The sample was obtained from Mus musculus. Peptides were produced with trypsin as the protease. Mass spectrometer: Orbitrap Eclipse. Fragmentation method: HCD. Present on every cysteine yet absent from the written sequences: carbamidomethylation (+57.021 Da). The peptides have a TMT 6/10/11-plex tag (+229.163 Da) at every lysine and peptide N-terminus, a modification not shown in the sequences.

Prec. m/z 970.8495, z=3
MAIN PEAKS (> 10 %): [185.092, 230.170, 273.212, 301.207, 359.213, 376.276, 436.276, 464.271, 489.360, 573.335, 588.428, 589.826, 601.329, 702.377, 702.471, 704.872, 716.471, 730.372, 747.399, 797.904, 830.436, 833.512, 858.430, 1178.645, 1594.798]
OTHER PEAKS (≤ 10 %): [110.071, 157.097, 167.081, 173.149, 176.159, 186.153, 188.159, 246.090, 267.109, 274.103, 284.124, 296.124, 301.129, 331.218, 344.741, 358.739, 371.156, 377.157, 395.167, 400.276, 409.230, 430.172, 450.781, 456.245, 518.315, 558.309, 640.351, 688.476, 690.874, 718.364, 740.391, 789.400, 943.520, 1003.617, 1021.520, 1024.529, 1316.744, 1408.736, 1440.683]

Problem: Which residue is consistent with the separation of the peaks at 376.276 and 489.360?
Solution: Observed difference: 113.084. Matching residue: leucine or isoleucine (L/I). Residue mass: 113.084.

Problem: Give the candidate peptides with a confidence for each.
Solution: EKPSYDTEADPSEGLMNVLK - very strong, 99%

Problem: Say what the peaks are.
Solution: int. PS-CO at 157.097 | int. PS-H2O at 167.081 | int. PS at 185.092 | intact tag at 230.170 | int. MN at 246.090 | int. SEG at 274.103 | int. ADP at 284.124 | a1 at 331.218 | b2^2 at 358.739 | b1 at 359.213 | int. ADPS at 371.156 | y1 at 376.276 | b4^2 at 450.781 | y2 at 489.360 | y3 at 588.428 | b6^2 at 589.826 | b7^2 at 640.351 | a2 at 688.476 | y4 at 702.471 | b8^2 at 704.872 | b2 at 716.471 | b9^2 at 740.391 | b10^2 at 797.904 | y5 at 833.512 | y7 at 1003.617 | b6 at 1178.645 | y10 at 1316.744 | b8 at 1408.736 | b10 at 1594.798